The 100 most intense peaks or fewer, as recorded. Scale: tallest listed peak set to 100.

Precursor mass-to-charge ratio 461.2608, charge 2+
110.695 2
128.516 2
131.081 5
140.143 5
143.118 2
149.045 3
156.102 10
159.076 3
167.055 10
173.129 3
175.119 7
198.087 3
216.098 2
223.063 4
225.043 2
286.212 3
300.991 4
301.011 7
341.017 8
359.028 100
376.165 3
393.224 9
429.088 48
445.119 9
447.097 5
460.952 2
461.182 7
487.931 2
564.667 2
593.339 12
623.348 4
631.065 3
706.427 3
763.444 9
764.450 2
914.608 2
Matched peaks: 175.119: y1 +R, 393.224: y3 +AF, 593.339: y4 +K[Lactyl], 706.427: y5 +L, 763.444: y6 +G, 159.076: b2 +AS, 216.098: b3 +G, 198.087: b3-18, 131.081: a2, 764.450: y6 isotope
Best match: ASGLK[Lactyl]AFR
ID confidence: 90%
Modified residues: lactylation on K5; Elemental formula: C41H68N12O12; Monoisotopic mass: 920.5080 Da; Error: -1.0 ppm; Share of listed intensity explained: 18%; Bond coverage: 5 of 7; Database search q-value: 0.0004; Observed mass: 920.507 Da; Stretches of unproven order: A1-S2, A6-F7

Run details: Species of origin: Frankliniella sp. BIOUG14947-G11. Sample conditions: material: whole insect; extract: anti-lactyllysine immunoaffinity enrichment. The digest was prepared with trypsin. Which instrument and fragmentation? Q Exactive HF and HCD.